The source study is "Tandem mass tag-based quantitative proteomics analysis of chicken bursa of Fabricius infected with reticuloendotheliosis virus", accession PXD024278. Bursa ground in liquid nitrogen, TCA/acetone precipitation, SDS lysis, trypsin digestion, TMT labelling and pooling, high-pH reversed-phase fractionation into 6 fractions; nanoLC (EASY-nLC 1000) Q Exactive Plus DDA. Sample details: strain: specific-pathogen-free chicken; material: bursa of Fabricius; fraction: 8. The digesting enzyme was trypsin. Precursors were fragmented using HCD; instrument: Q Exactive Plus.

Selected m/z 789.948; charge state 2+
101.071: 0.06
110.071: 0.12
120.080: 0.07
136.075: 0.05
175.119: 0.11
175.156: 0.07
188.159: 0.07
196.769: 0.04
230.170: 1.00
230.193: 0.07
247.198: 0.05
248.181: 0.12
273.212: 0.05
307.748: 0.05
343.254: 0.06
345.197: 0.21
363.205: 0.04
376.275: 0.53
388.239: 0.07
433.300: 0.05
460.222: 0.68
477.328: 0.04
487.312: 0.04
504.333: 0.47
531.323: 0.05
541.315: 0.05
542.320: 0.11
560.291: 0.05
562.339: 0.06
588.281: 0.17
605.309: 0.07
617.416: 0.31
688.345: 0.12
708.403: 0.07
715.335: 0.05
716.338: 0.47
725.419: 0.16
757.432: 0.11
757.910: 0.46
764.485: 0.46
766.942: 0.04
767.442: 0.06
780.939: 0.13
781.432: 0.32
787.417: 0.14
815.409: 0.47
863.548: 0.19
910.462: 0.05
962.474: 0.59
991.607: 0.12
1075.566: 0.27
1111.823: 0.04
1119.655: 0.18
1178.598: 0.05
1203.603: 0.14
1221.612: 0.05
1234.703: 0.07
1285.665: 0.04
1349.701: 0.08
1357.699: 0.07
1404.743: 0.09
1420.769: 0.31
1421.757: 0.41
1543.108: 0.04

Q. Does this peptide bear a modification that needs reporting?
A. Yes. To be listed: a TMT 6/10/11-plex tag on the N-terminus and a TMT 6/10/11-plex tag on K9.

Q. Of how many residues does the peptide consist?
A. The peptide is 9 residues long.

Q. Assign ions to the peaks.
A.
- 376.275: y1 +K[+229.1629]
- 504.333: y2 +Q
- 617.416: y3 +I
- 764.485: y4 +F
- 863.548: y5 +V
- 991.607: y6 +Q
- 1234.703: y8 +DQ
- 345.197: b1 +[+229.1629]-D
- 460.222: b2 +D
- 588.281: b3 +Q
- 716.338: b4 +Q
- 815.409: b5 +V
- 962.474: b6 +F
- 1075.566: b7 +I
- 487.312: y2-NH3
- 560.291: a3
- 688.345: a4
- 787.417: a5
- 780.939: parent-H2O 2+
- 781.432: parent-NH3 2+
- 101.071: Imm-Q
- 120.080: Imm-F
- 230.170: tag ion

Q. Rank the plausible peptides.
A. [+229.1629]-DDQQVFIQK[+229.1629]
Match probability: 99%

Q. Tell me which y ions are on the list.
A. y1, y2, y3, y4, y5, y6 and y8.

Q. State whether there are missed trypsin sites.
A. No site was missed.

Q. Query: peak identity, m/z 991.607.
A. m/z 991.607 is due to y6, that is, the last 6 residues (QVFIQK), charge 1+.